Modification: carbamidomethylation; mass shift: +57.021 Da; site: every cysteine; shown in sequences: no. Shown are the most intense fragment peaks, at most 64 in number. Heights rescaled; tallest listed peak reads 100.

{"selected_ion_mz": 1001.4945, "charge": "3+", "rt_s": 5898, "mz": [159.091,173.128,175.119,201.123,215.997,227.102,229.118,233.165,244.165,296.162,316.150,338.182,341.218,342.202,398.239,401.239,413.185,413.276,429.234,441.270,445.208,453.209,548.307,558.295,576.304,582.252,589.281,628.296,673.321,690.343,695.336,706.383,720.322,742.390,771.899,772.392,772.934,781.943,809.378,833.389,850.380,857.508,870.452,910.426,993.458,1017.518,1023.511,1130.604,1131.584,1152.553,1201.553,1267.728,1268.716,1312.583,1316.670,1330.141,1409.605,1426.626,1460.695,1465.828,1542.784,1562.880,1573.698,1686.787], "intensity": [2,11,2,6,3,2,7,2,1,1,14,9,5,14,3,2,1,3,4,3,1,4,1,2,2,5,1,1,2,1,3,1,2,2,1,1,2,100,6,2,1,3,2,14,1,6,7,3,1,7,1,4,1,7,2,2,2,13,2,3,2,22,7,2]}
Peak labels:
* 244.165 = y2 +PK
* 341.218 = y3 +P
* 398.239 = y4 +G
* 742.390 = y7 +MNV
* 870.452 = y8 +Q
* 1017.518 = y9 +F
* 1130.604 = y10 +L
* 1316.670 = y11 +W
* 1542.784 = y13 +PE
* 771.899 = y13²⁺
* 628.296 = b6
* 1460.695 = b13
* 1686.787 = b15 +PE
* 159.091 = Imm-W
Ranked matches:
1. EGQDVVLKPDSEYPEWLFQMNVGPPK - highly likely, 90%
Chemical formula: C137H204N32O42S
Monoisotopic mass: 3001.4532 Da
Intensity explained: 10%
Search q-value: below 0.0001
From protein: Large ribosomal subunit protein mL54 (MRPL54, Q3MHJ5)
Position in protein: 80-105
Measured neutral mass: 3001.462 Da
Order not fixed by the main ion series: E1-V6, L7-Y13, P14-E15, M20-V22, P25-K26
Another precursor seems to contribute: SLDLFNCEITNLEDYR, 2+, precursor 1001.47. Ions: y1 175.119, b2 201.123, b3 316.150, y2 338.182, b4 429.234, y3 453.209, b5 576.304, y4 582.252, b6 690.343, y5 695.336, y6 809.378, b7 850.380, y7 910.426, y8 1023.511, y9 1152.553, y10 1312.583, y11 1426.626, y12 1573.698

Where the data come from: Sample from Bos taurus. The sample: material: testes parenchyma. Proteins were digested with trypsin. Measured on Q Exactive (HCD).